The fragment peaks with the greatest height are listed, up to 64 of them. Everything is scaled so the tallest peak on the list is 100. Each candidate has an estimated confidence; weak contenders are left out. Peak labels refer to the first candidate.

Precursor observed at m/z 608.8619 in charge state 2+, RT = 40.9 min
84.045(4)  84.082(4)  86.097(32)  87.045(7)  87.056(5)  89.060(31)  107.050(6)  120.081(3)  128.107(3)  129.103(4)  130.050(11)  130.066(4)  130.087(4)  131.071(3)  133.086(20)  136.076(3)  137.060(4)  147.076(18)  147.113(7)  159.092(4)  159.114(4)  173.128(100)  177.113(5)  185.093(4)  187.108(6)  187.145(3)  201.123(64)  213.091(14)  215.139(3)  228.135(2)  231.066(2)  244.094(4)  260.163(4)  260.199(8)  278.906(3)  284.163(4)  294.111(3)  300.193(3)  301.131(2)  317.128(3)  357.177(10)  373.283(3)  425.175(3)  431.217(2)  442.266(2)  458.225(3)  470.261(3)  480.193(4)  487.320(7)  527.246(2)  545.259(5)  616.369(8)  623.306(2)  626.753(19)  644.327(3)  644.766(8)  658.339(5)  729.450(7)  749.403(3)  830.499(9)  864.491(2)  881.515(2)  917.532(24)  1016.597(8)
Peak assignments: E-H2O immonium 84.045 | K-NH3 immonium 84.082 | L/I immonium 86.097 | N immonium 87.056 | y1-H2O 129.103 | y1-NH3 130.087 | y1 147.113 | int(VS-CO) 159.114 | a2 173.128 | int(VS) 187.108 | int(TL-CO) 187.145 | b2 201.123 | int(TL) 215.139 | int(NI) 228.135 | int(EN) 244.094 | y2 260.199 | b3 300.193 | int(LEN) 357.177 | y3 373.283 | int(STLE) 431.217 | int(TLEN) 458.225 | b5-H2O 470.261 | y4 487.320 | y5 616.369 | y6 729.450 | y7 830.499 | y8 917.532 | y9 1016.597
Peptide matches:
1. SLVSTLENILK: 99%
Formula: C54H97N13O18 | Theoretical neutral mass: 1215.7075 Da | Error: +1.5 ppm | Matched intensity: 60% | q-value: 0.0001 | Protein: Acetyl-CoA carboxylase (ACC1, Q00955) | Residues: 804-814 | Species: Saccharomyces cerevisiae | Stretches of unproven order: S1-L2

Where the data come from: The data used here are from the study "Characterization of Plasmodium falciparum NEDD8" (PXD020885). The biological material was derived from Saccharomyces cerevisiae. Sample details: strain: BY4741; material: anti-HA immunoprecipitate of cell lysate; genotype: rub1 deletion expressing HA-tagged yeast Rub1; treatment: anti-HA immunoprecipitation; medium: YPD; extract: in-gel tryptic digest. Digested with trypsin. Instrument: Q Exactive HF; fragmentation: HCD.